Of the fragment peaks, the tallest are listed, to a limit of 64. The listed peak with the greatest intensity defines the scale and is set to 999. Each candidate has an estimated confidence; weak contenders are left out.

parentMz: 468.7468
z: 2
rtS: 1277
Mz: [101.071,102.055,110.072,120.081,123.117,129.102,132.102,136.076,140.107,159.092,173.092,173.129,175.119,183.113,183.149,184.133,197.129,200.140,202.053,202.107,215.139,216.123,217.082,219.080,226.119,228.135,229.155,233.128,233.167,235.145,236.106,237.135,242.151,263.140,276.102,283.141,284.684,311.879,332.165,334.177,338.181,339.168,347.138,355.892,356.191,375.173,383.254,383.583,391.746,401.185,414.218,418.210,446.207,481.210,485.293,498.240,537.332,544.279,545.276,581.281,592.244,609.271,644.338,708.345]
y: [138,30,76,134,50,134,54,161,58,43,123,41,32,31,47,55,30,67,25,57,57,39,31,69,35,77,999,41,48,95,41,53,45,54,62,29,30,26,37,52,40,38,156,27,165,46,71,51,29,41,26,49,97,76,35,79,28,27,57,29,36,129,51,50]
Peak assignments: 229.155 y2 | 136.076 immonium Y | 347.138 internal AM[Oxidation]Q | 101.071 immonium Q | 609.271 b5 | 446.207 internal VAM[Oxidation]Q | 235.145 a2 | 481.210 b4 | 545.276 b5-CH4SO | 132.102 y1 | 263.140 b2 | 334.177 b3 | 644.338 b6-CH4SO | 708.345 b6 | 375.173 internal M[Oxidation]QV | 592.244 b5-NH3
Match: YVAM[Oxidation]QVPI
Assignment confidence: secure, 99%
Modified residues: oxidation on M4
Calculated mass: 935.4786 Da
Error: +0.4 ppm
Matched intensity: 48%
Cleavages seen: 6 of 7
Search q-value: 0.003
Protein's organism: Homo sapiens
Observed mass: 935.479 Da
Specificity: one end was not made by the enzyme
Order taken from the database: Y1-V2

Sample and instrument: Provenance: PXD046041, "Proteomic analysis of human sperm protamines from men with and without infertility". Sample from Homo sapiens. Peptides were generated by digestion with trypsin. The data come from Orbitrap Fusion Lumos.